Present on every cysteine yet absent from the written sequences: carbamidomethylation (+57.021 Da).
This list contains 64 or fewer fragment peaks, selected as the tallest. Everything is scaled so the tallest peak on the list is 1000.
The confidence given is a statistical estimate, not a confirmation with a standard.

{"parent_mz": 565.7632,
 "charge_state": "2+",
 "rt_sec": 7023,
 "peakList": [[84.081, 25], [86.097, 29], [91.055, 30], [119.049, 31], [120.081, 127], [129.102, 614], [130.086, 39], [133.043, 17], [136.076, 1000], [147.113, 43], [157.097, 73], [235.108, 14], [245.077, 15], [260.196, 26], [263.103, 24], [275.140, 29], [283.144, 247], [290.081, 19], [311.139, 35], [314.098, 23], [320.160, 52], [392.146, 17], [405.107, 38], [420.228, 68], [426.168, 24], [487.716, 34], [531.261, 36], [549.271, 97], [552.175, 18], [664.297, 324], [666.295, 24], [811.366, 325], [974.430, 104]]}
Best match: GVYFDECLK
Posterior probability: 0.99
Runners-up: -
Calculated mass: 1129.5114 Da; Mass error: +0.4 ppm; Residues whose order the peaks leave open: G1-V2
Matched peaks:
84.081,immonium K-NH3
86.097,immonium L/I
120.081,immonium F
129.102,a2
130.086,y1-NH3
133.043,immonium C(cam)
136.076,immonium Y
147.113,y1
157.097,b2
235.108,internal-FD-CO
245.077,internal-DE
260.196,y2
263.103,internal-FD
275.140,y4++
283.144,internal-YF-CO
290.081,internal-EC
311.139,internal-YF
320.160,b3
392.146,internal-FDE
405.107,internal-DEC
420.228,y3
426.168,internal-YFD
487.716,y7++
531.261,y4-H2O
549.271,y4
552.175,internal-FDEC
664.297,y5
811.366,y6
974.430,y7

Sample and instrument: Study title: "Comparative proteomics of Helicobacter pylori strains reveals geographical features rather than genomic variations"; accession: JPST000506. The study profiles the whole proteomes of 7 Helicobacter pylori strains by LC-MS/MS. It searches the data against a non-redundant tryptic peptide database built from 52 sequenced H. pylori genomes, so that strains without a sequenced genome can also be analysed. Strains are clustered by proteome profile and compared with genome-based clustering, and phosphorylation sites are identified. Experimental condition: organism: Helicobacter pylori. Protease: trypsin.